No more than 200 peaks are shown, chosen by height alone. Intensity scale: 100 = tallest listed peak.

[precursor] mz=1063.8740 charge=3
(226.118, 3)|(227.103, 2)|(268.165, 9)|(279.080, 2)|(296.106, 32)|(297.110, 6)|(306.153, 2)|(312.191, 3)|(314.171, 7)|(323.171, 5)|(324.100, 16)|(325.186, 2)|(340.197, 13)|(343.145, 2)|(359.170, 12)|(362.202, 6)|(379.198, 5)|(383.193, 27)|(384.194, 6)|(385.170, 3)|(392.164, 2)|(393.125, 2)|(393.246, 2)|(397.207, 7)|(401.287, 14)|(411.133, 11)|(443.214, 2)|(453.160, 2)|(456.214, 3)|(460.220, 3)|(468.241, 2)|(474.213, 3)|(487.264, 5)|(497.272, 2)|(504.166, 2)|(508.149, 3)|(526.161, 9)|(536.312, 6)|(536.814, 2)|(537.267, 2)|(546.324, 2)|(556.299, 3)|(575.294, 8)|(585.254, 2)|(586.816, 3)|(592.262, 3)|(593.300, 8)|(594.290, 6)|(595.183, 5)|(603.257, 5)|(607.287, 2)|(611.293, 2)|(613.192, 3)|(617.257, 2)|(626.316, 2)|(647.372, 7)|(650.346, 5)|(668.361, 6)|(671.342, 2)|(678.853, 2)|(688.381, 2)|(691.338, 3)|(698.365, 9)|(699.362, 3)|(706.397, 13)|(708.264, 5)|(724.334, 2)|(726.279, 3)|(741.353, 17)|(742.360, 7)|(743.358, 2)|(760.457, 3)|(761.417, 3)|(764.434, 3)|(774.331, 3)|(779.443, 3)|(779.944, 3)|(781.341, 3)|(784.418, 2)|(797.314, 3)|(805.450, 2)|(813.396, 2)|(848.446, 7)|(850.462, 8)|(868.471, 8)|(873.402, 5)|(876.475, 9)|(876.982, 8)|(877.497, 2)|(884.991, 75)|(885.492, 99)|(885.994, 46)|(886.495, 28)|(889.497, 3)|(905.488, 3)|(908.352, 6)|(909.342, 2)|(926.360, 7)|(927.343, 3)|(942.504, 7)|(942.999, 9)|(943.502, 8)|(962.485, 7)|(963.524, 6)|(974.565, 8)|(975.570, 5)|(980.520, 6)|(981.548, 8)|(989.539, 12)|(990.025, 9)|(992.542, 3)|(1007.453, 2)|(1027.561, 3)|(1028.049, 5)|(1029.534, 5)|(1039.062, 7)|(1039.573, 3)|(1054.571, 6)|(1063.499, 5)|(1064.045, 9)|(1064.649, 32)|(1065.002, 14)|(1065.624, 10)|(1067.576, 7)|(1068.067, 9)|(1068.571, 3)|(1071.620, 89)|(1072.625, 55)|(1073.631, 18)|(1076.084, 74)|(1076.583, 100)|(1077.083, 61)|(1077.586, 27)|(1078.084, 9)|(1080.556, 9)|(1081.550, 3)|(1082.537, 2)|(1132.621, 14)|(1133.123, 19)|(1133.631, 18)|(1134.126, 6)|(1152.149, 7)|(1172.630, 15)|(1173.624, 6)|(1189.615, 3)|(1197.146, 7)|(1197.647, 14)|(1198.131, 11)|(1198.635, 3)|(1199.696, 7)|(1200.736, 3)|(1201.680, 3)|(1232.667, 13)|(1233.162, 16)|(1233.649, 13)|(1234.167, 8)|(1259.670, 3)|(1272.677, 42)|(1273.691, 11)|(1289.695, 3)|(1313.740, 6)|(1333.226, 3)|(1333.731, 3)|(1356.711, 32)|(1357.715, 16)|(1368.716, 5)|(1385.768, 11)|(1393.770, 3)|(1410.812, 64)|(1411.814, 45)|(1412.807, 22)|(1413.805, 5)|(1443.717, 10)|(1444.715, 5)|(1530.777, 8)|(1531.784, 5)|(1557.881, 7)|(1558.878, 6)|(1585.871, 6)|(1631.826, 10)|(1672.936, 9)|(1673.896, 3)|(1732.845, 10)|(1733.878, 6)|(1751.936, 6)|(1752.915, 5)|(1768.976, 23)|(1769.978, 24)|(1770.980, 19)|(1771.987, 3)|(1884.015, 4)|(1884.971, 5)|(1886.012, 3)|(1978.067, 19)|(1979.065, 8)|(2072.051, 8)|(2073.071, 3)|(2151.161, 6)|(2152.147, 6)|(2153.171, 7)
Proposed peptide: C(cam)YSDSLAEIPAVDPNFPNKPPLTFDIIR (confidence 0.99)
Modified residues: carbamidomethylation on C1 | Monoisotopic mass: 3188.5852 Da | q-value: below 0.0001 | From protein: Protein polybromo-1 (PBRM1, Q86U86)
Peaks accounted for: y3 = 401.287, y6 = 764.434, y8 = 974.565, y9 = 1071.620, y9++ = 536.312, y12 = 1410.812, y13 = 1557.881, y13++ = 779.443, y15 = 1768.976, y15++ = 884.991, y16 = 1884.015, y16++ = 942.504, y18++ = 1027.561, y19 = 2151.161, y19++ = 1076.084, y20++ = 1132.621, y21++ = 1197.146, y22++ = 1232.667, b2 = 324.100, b3 = 411.133, b4 = 526.161, b5 = 613.192, b6 = 726.279, b7 = 797.314, b8 = 926.360, y15-NH3 = 1751.936, y15-NH3++ = 876.475, y19-NH3++ = 1067.576, b3-H2O = 393.125, b4-H2O = 508.149, b5-H2O = 595.183, b6-H2O = 708.264, b8-H2O = 908.352, a2 = 296.106, int(PAV) = 268.165, int(PLT) = 312.191, int(LAE) = 314.171, int(PNK) = 340.197, int(PNF) = 359.170, int(PAVD) = 383.193, int(YSDS) = 453.160, int(FPNK) = 487.264, int(PAVDPN) = 594.290, int(PPLTFD) = 671.342, int(PNFPNK) = 698.365, a2 iso1 = 297.110, int(PAVD) iso1 = 384.194, y9++ iso1 = 536.814, int(PNFPNK) iso1 = 699.362, y13++ iso1 = 779.944, y15-NH3++ iso1 = 876.982, y15++ iso1 = 885.492, y15++ iso2 = 885.994, y15++ iso3 = 886.495, y16++ iso1 = 942.999, y16++ iso2 = 943.502, y8 iso1 = 975.570, y9 iso1 = 1072.625, y9 iso2 = 1073.631, y19++ iso1 = 1076.583, y19++ iso2 = 1077.083, y19++ iso3 = 1077.586, y20++ iso1 = 1133.123, y20++ iso2 = 1133.631, y20++ iso3 = 1134.126, y21++ iso1 = 1197.647, y22++ iso1 = 1233.162, y12 iso1 = 1411.814, y12 iso2 = 1412.807, y12 iso3 = 1413.805, y13 iso1 = 1558.878, y15 iso1 = 1769.978, y15 iso2 = 1770.980, y15 iso3 = 1771.987, y19 iso1 = 2152.147

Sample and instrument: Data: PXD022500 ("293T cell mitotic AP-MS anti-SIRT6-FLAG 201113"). Species: Homo sapiens. Proteolysis: trypsin. The peptide ions were fragmented by HCD; the mass spectrometer was Q Exactive HF.